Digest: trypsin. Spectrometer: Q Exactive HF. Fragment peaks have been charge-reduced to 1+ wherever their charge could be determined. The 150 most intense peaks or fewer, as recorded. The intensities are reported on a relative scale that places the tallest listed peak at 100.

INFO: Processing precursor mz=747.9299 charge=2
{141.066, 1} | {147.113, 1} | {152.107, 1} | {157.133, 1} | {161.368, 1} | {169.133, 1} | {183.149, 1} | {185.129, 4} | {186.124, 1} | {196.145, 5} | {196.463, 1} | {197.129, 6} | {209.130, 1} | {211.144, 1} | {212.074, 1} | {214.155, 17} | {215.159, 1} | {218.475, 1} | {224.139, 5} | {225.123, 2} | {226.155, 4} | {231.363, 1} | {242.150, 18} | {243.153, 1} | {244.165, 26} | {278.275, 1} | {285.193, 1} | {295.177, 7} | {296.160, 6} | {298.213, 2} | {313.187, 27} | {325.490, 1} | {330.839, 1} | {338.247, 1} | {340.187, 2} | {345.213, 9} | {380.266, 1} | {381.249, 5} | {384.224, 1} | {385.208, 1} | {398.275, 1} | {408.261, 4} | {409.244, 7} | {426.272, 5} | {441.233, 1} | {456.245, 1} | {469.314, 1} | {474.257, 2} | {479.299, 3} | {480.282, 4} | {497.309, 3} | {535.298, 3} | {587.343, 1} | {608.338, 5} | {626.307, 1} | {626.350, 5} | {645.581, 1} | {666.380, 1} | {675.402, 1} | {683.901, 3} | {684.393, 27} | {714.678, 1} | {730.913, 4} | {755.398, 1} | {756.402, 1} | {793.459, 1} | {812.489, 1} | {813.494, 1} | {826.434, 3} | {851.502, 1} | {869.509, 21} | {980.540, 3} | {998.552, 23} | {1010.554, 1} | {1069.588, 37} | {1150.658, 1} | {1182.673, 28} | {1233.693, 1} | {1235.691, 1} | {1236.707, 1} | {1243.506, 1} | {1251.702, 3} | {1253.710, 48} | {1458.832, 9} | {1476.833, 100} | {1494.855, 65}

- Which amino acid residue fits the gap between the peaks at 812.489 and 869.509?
  They sit 57.020 apart, and that matches glycine (G) (residue mass 57.021).

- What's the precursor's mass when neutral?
  1493.845 Da, where the mass equals 2 times (m/z − 1.00728).

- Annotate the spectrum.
  m/z 147.11: y1
m/z 157.13: internal LA-CO
m/z 183.15: internal PI-CO
m/z 185.13: internal LA
m/z 186.12: internal GK
m/z 211.14: internal PI
m/z 214.16: a2
m/z 215.16: a2+i
m/z 224.14: b2-H2O
m/z 225.12: b2-NH3
m/z 226.16: y2-H2O
m/z 242.15: b2
m/z 243.15: b2+i
m/z 244.17: y2
m/z 285.19: a3
m/z 295.18: b3-H2O
m/z 296.16: b3-NH3
m/z 298.21: internal LAL
m/z 313.19: b3
m/z 340.19: internal PIE
m/z 345.21: y3
m/z 385.21: internal ALAE
m/z 398.28: a4
m/z 408.26: b4-H2O
m/z 409.24: b4-NH3
m/z 426.27: b4
m/z 441.23: internal PIET
m/z 456.25: y4-H2O
m/z 469.31: a5
m/z 474.26: y4
m/z 479.30: b5-H2O
m/z 480.28: b5-NH3
m/z 497.31: b5
m/z 535.30: y10^2
m/z 587.34: y5
m/z 608.34: b6-H2O
m/z 626.35: b6
m/z 666.38: y6-H2O
m/z 683.90: y13^2
m/z 684.39: y6
m/z 793.46: b8-H2O
m/z 812.49: y7
m/z 851.50: y8-H2O
m/z 869.51: y8
m/z 980.54: y9-H2O
m/z 998.55: y9
m/z 1069.59: y10
m/z 1182.67: y11
m/z 1233.69: b12-H2O
m/z 1235.69: y12-H2O
m/z 1251.70: b12
m/z 1253.71: y12
m/z 1494.86: parent

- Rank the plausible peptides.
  {"QLALAEGKPIETPK": "high, 99%"}

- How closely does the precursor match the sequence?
  Referenced to the computed m/z of 747.9299, the error is -0.1 ppm.

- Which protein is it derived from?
  Methionine--tRNA ligase, cytoplasmic (Mars1, Q68FL6), residues 884 to 897.

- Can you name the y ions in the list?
  y1, y2, y3, y4, y5, y6, y7, y8, y9, y10, y11, y12 and y13.

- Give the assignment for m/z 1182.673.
  That peak, m/z 1182.673, is y11: the last 11 residues (LAEGKPIETPK), charge 1+.